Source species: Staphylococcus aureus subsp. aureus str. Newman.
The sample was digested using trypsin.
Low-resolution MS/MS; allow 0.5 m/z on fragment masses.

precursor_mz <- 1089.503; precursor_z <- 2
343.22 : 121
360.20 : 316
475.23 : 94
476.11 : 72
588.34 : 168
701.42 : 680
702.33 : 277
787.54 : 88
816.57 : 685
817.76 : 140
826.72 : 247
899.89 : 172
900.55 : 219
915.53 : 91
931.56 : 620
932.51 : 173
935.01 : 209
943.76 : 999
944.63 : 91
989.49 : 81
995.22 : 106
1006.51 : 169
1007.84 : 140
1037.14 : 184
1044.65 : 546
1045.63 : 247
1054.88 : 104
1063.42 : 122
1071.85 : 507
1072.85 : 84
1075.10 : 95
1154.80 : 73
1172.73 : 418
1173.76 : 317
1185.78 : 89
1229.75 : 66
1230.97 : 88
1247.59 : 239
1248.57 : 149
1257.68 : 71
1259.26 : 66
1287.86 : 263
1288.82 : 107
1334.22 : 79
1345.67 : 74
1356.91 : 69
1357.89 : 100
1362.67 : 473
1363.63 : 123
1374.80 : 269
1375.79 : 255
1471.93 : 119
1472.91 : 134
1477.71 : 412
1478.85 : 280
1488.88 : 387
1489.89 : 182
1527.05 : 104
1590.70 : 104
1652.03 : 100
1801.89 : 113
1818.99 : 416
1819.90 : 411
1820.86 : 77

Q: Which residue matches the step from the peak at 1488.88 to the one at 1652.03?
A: Delta = 163.15; match: tyrosine (Y) (residue mass 163.06).

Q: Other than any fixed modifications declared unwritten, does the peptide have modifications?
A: Negative.

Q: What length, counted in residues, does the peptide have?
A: Peptide length = 18 residues.

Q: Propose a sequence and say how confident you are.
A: YESFYNSDKLDDILDQGR
Conf.: firm
Could also be: none

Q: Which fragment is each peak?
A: y3-NH3 = 343.22, y3 = 360.20, y4 = 475.23, y5 = 588.34, y6 = 701.42, y6 isotope = 702.33, y7 = 816.57, y7 isotope = 817.76, y14++ = 826.72, y8 = 931.56, y8 isotope = 932.51, y16++ = 943.76, b8-NH3 = 989.49, b8 = 1006.51, y9 = 1044.65, y9 isotope = 1045.63, y10-H2O = 1154.80, y10 = 1172.73, y10 isotope = 1173.76, b10-H2O = 1229.75, b10 = 1247.59, b10 isotope = 1248.57, y11 = 1287.86, y11 isotope = 1288.82, b11-NH3 = 1345.67, y12-H2O = 1356.91, b11 = 1362.67, b11 isotope = 1363.63, y12 = 1374.80, y12 isotope = 1375.79, b12 = 1477.71, b12 isotope = 1478.85, y13 = 1488.88, y13 isotope = 1489.89, b13 = 1590.70, y14 = 1652.03, b15-NH3 = 1801.89, b15 = 1818.99, b15 isotope = 1819.90

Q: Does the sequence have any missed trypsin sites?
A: Number missed: 1, directly after K9.